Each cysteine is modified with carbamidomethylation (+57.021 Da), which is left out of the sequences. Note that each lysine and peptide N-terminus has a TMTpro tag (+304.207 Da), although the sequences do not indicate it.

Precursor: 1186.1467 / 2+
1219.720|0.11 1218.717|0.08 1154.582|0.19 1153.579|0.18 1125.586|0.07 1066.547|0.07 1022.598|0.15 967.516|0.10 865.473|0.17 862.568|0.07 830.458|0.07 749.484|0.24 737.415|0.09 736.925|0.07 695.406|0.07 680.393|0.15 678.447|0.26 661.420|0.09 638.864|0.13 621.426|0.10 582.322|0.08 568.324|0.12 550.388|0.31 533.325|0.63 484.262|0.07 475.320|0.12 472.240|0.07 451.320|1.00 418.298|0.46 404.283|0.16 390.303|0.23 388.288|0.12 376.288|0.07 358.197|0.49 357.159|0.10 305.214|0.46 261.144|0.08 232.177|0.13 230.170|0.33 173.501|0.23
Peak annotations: {"whole tag": 305.21, "int. PVC": 357.16, "a1": 390.30, "b1": 418.30, "y1": 451.32, "b2": 533.33, "y2": 550.39, "y3-NH3": 661.42, "y3": 678.45, "b3": 680.39, "b4": 737.42, "y4": 749.48, "y5": 862.57, "b5": 865.47, "y6": 1022.60, "b8": 1066.55, "a9": 1125.59, "b9": 1153.58, "b9 isotope": 1154.58, "y8": 1218.72, "y8 isotope": 1219.72}
Match: LDFGQGSGSPVCLAQVK
Posterior probability: 99%
Other candidates: nothing close
Elemental formula: C92[13C]14H173N23[15N]4O31S; Calculated mass: 2370.2863 Da; Explained intensity: 66%; Backbone bonds with an ion: 13 of 16; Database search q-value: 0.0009; Protein match: Protein bassoon (Bsn, O88778); Organism: Rattus norvegicus; Stretches of unproven order: G6-G8, P10-V11

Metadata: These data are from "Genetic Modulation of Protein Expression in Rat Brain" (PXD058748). The sample material stems from Rattus norvegicus. The sample: material: whole brain. Enzyme: trypsin. Measured on Orbitrap Fusion (HCD).